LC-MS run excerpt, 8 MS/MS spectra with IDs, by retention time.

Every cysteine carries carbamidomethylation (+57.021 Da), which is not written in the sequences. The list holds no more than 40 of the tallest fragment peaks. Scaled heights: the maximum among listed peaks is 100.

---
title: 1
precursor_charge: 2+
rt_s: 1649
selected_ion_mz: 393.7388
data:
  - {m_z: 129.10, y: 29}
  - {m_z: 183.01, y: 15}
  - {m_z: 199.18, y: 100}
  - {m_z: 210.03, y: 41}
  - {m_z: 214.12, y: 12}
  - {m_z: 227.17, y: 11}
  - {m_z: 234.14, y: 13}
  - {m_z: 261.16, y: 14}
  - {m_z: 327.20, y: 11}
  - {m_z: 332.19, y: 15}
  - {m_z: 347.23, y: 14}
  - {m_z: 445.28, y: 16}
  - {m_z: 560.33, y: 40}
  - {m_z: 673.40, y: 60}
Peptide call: ILDLANK, probability 0.99
Formula: C35H63N9O11 | Calculated mass: 785.4647 Da | Bond coverage: 5 of 6 | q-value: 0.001 | Species: Toxoplasma gondii | Neutral mass: 785.463 Da
Peaks accounted for:
m/z 261.16: y2
m/z 332.19: y3
m/z 445.28: y4
m/z 673.40: y6
m/z 227.17: b2
m/z 129.10: y1-H2O
m/z 199.18: a2

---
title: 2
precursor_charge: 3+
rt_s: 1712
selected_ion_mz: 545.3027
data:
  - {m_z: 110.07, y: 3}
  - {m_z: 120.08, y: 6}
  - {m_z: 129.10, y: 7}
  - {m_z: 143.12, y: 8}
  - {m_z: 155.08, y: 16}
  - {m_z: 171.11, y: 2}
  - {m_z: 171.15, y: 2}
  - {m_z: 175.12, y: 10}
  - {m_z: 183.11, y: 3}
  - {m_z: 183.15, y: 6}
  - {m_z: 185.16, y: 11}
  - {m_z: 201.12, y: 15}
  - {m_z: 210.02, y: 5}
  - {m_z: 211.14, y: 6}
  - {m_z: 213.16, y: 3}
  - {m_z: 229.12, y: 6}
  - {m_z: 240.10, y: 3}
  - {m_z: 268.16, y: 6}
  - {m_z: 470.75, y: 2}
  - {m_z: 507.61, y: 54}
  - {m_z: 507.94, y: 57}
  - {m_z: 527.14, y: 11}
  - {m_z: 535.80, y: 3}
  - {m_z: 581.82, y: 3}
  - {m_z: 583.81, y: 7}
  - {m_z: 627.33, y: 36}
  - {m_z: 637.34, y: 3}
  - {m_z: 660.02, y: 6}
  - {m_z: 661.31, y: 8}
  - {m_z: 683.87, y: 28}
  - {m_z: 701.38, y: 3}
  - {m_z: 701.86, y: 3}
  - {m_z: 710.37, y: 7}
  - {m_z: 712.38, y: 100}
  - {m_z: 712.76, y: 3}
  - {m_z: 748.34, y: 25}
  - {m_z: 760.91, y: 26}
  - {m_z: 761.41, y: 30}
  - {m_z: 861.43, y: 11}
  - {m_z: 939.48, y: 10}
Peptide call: LPGLSARPPAGQQWR, probability 0.99
Formula: C73H116N24O19 | Calculated mass: 1632.8849 Da | Bond coverage: 7 of 14 | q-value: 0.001 | Species: Toxoplasma gondii | Neutral mass: 1632.886 Da
Peaks accounted for:
m/z 175.12: y1
m/z 939.48: y8
m/z 583.81: y10 2+
m/z 627.33: y11 2+
m/z 683.87: y12 2+
m/z 712.38: y13 2+
m/z 760.91: y14 2+
m/z 507.61: y14 3+
m/z 211.14: b2
m/z 268.16: b3
m/z 183.15: a2
m/z 143.12: internal GL-CO
m/z 155.08: internal PG
m/z 171.11: internal GL
m/z 183.11: internal LS-H2O
m/z 201.12: internal LS
m/z 507.94: y14 3+ isotope
m/z 761.41: y14 2+ isotope

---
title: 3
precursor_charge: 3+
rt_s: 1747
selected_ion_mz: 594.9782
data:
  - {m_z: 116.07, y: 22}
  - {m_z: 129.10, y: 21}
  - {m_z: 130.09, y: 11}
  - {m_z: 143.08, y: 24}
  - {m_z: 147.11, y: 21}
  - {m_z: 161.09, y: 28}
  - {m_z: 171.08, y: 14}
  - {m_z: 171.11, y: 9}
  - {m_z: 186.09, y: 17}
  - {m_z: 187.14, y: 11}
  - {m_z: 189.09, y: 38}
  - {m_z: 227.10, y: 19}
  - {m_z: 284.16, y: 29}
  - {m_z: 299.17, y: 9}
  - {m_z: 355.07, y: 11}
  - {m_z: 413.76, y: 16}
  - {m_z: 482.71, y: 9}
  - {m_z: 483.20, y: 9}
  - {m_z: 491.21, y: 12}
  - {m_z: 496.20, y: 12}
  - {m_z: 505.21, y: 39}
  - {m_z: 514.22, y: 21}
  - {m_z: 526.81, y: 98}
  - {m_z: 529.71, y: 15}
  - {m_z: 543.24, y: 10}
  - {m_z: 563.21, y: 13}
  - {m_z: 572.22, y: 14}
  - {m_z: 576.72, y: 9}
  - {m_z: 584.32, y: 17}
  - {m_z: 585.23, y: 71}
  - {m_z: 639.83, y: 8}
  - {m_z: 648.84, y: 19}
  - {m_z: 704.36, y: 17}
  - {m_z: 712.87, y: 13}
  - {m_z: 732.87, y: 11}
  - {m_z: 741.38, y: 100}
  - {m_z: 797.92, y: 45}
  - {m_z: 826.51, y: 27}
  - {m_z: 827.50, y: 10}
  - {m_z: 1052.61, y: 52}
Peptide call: STLGQEDPEPIREALK, probability 0.99
Formula: C76H127N21O28 | Calculated mass: 1781.9159 Da | Bond coverage: 8 of 15 | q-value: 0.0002 | Species: Toxoplasma gondii | Neutral mass: 1781.913 Da
Peaks accounted for:
m/z 147.11: y1
m/z 826.51: y7
m/z 413.76: y7 2+
m/z 1052.61: y9
m/z 526.81: y9 2+
m/z 584.32: y10 2+
m/z 648.84: y11 2+
m/z 712.87: y12 2+
m/z 741.38: y13 2+
m/z 797.92: y14 2+
m/z 189.09: b2
m/z 129.10: y1-H2O
m/z 130.09: y1-NH3
m/z 704.36: y12-NH3 2+
m/z 732.87: y13-NH3 2+
m/z 171.08: b2-H2O
m/z 284.16: b3-H2O
m/z 161.09: a2
m/z 171.11: internal LG
m/z 186.09: internal GQ
m/z 227.10: internal PE
m/z 299.17: internal LGQ

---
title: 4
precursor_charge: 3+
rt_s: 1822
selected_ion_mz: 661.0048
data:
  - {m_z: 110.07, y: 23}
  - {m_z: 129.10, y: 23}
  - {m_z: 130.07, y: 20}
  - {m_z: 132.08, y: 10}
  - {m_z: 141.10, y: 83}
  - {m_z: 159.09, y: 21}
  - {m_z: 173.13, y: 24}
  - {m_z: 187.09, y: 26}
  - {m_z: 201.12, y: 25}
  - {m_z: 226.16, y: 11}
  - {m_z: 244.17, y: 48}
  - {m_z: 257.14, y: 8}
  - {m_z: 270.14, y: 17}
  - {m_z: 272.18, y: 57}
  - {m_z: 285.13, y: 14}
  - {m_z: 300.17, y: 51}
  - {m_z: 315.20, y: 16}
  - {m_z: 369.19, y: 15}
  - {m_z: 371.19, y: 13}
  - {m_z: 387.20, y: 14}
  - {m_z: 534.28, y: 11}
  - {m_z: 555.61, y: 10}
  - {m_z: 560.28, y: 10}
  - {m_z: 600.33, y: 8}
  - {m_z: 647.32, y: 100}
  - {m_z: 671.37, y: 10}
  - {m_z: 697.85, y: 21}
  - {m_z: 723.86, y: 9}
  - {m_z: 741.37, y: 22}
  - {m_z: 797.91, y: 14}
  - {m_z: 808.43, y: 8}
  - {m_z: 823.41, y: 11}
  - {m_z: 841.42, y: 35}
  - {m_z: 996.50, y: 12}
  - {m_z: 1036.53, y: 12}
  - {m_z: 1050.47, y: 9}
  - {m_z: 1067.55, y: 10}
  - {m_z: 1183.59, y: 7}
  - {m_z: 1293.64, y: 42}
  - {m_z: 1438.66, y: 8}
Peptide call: LWSLSTPEASTHAGEVAPK, probability 0.99
Formula: C88H137N23O29 | Calculated mass: 1979.9953 Da | Bond coverage: 12 of 18 | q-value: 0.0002 | Species: Toxoplasma gondii | Neutral mass: 1979.993 Da
Peaks accounted for:
m/z 244.17: y2
m/z 315.20: y3
m/z 600.33: y6
m/z 671.37: y7
m/z 808.43: y8
m/z 996.50: y10
m/z 1067.55: y11
m/z 534.28: y11 2+
m/z 1293.64: y13
m/z 647.32: y13 2+
m/z 697.85: y14 2+
m/z 741.37: y15 2+
m/z 797.91: y16 2+
m/z 841.42: y17 2+
m/z 300.17: b2
m/z 387.20: b3
m/z 129.10: y1-H2O
m/z 226.16: y2-H2O
m/z 369.19: b3-H2O
m/z 272.18: a2
m/z 173.13: internal SL-CO
m/z 201.12: internal SL
m/z 110.07: Imm-H
m/z 159.09: Imm-W

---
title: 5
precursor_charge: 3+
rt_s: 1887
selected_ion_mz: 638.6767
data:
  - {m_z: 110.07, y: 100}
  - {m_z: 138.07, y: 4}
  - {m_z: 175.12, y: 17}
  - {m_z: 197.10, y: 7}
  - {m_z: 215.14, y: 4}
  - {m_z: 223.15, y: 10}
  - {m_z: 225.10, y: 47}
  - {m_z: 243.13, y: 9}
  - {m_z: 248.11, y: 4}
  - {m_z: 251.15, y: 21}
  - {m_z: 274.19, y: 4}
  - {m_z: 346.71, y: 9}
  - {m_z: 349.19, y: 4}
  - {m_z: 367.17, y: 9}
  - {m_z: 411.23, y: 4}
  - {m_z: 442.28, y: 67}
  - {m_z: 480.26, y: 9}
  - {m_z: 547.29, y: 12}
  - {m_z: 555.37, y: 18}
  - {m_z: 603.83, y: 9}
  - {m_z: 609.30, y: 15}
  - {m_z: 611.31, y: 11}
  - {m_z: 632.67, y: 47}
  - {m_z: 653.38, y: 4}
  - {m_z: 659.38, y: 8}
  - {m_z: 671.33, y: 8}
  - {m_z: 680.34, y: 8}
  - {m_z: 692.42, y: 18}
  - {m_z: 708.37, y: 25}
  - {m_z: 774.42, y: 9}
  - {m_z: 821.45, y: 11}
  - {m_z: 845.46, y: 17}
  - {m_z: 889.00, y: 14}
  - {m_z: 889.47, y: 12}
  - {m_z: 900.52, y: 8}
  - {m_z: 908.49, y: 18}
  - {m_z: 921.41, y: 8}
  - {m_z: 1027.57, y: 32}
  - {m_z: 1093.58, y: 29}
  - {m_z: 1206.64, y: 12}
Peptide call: HSAALEVLGQSEHLPGLR, probability 0.99
Formula: C83H136N26O26 | Calculated mass: 1913.0119 Da | Bond coverage: 13 of 17 | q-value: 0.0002 | Species: Toxoplasma gondii | Neutral mass: 1913.008 Da
Peaks accounted for:
m/z 175.12: y1
m/z 442.28: y4
m/z 555.37: y5
m/z 692.42: y6
m/z 346.71: y6 2+
m/z 908.49: y8
m/z 1206.64: y11
m/z 603.83: y11 2+
m/z 653.38: y12 2+
m/z 774.42: y14 2+
m/z 845.46: y16 2+
m/z 889.00: y17 2+
m/z 225.10: b2
m/z 367.17: b4
m/z 480.26: b5
m/z 609.30: b6
m/z 708.37: b7
m/z 821.45: b8
m/z 411.23: b8 2+
m/z 1093.58: b11
m/z 547.29: b11 2+
m/z 680.34: b13 2+
m/z 671.33: b13-H2O 2+
m/z 197.10: a2
m/z 632.67: precursor-H2O 3+
m/z 215.14: internal LE-CO
m/z 223.15: internal HL-CO
m/z 243.13: internal LE
m/z 251.15: internal HL
m/z 110.07: Imm-H

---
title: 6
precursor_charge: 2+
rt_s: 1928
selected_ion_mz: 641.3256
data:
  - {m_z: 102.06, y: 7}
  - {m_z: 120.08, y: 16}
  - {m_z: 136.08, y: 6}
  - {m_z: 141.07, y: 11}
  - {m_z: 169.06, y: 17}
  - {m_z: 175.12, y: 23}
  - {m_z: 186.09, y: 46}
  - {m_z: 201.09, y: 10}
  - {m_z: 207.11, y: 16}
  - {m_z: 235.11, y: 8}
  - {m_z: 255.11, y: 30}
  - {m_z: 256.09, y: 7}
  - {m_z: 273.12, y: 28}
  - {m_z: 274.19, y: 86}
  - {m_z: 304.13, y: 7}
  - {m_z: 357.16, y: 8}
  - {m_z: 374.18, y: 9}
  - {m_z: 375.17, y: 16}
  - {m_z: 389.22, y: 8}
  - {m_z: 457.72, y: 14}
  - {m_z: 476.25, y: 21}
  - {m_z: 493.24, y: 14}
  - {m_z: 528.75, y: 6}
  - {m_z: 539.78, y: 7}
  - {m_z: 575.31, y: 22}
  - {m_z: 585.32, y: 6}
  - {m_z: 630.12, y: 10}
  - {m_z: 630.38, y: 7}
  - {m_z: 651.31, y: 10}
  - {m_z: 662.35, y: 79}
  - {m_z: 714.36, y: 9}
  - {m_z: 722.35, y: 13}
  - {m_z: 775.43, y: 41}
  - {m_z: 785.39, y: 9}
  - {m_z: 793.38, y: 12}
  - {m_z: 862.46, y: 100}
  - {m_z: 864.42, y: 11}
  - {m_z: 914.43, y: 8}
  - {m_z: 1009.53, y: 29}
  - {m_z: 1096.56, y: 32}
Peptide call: ANSFSLSVSDVR, probability 0.99
Formula: C54H88N16O20 | Calculated mass: 1280.6361 Da | Bond coverage: 10 of 11 | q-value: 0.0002 | Neutral mass: 1280.637 Da
Peaks accounted for:
m/z 175.12: y1
m/z 274.19: y2
m/z 389.22: y3
m/z 476.25: y4
m/z 575.31: y5
m/z 662.35: y6
m/z 775.43: y7
m/z 862.46: y8
m/z 1009.53: y9
m/z 1096.56: y10
m/z 186.09: b2
m/z 273.12: b3
m/z 539.78: y10-H2O 2+
m/z 169.06: b2-NH3
m/z 255.11: b3-H2O
m/z 256.09: b3-NH3
m/z 207.11: internal SF-CO
m/z 235.11: internal SF
m/z 120.08: Imm-F

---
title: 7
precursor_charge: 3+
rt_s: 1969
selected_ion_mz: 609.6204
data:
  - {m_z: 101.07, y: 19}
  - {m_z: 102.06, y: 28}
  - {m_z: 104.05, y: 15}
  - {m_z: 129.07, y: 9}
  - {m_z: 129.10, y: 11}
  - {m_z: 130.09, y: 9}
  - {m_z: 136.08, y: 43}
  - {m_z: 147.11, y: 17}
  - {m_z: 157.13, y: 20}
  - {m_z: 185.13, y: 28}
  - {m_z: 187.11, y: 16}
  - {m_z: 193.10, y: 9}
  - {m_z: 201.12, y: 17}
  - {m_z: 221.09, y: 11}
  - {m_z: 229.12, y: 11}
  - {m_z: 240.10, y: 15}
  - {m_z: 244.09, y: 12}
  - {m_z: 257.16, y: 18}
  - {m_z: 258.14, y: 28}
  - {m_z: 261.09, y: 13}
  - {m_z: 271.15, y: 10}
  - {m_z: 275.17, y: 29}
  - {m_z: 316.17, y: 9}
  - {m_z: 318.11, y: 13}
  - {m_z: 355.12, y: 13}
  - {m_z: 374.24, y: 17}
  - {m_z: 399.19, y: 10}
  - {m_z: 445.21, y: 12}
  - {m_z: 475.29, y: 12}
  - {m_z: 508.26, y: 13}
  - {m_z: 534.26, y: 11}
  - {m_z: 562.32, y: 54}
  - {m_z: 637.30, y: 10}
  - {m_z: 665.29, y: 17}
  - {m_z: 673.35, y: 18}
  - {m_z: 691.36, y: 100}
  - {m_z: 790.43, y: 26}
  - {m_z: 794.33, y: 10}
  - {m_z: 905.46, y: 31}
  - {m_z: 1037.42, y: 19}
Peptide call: LAMEGYEQDVESTVQK, probability 0.99
Formula: C77H123N19O30S | Calculated mass: 1825.8404 Da | Bond coverage: 13 of 15 | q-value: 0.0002 | Neutral mass: 1825.839 Da
Peaks accounted for:
m/z 147.11: y1
m/z 275.17: y2
m/z 374.24: y3
m/z 475.29: y4
m/z 562.32: y5
m/z 691.36: y6
m/z 790.43: y7
m/z 905.46: y8
m/z 185.13: b2
m/z 316.17: b3
m/z 445.21: b4
m/z 665.29: b6
m/z 794.33: b7
m/z 1037.42: b9
m/z 129.10: y1-H2O
m/z 130.09: y1-NH3
m/z 257.16: y2-H2O
m/z 258.14: y2-NH3
m/z 673.35: y6-H2O
m/z 508.26: y9-H2O 2+
m/z 157.13: a2
m/z 637.30: a6
m/z 193.10: internal GY-CO
m/z 201.12: internal TV
m/z 221.09: internal GY
m/z 229.12: internal VE
m/z 244.09: internal QD
m/z 261.09: internal ME
m/z 318.11: internal MEG
m/z 101.07: Imm-Q
m/z 102.06: Imm-E
m/z 104.05: Imm-M
m/z 136.08: Imm-Y

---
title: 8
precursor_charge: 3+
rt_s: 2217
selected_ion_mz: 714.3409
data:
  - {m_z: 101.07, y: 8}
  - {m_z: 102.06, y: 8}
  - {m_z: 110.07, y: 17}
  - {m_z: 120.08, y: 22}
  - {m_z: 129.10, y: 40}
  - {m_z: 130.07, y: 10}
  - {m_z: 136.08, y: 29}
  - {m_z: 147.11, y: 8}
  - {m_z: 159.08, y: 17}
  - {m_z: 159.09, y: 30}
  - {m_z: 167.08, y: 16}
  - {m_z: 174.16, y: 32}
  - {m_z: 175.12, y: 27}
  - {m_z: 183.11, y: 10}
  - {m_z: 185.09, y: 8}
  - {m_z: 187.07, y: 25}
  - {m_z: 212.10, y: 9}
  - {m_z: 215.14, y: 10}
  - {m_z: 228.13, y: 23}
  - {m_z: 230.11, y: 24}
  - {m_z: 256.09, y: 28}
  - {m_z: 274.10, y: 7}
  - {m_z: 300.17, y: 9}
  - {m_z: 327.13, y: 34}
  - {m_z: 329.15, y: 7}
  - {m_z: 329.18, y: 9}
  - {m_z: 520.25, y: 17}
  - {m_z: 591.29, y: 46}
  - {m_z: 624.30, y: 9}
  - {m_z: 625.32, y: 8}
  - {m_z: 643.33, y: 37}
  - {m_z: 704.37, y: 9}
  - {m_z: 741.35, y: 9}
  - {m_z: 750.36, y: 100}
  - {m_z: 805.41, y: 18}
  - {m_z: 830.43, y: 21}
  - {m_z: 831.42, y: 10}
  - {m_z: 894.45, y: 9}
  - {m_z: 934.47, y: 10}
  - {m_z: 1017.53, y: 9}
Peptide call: DASAPSLPPNAGEETLAMVDR, probability 0.90
Formula: C89H145N25O34S | Calculated mass: 2140.0106 Da | Bond coverage: 8 of 20 | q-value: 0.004 | Species: Toxoplasma gondii | Neutral mass: 2140.001 Da
Peaks accounted for:
m/z 175.12: y1
m/z 520.25: y4
m/z 591.29: y5
m/z 704.37: y6
m/z 934.47: y8
m/z 750.36: y14 2+
m/z 187.07: b2
m/z 274.10: b3
m/z 741.35: y14-H2O 2+
m/z 256.09: b3-H2O
m/z 327.13: b4-H2O
m/z 624.30: b7-H2O
m/z 159.08: a2
m/z 167.08: internal PS-H2O
m/z 185.09: internal PS
m/z 212.10: internal PN
m/z 215.14: internal TL
m/z 230.11: internal ASA
m/z 102.06: Imm-E

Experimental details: The sample comes from Toxoplasma gondii RH. The study sought to identify conoid-associated proteins in Toxoplasma gondii tachyzoites by proximity biotinylation (BioID). Three apical bait proteins (SAS6L, RNG2, MORN3) were fused to the biotin ligase BirA*, and streptavidin-enriched proteins were compared with those from the untagged parental line by label-free spectral counting. The digesting enzyme was trypsin. The instrument in this experiment was Q Exactive.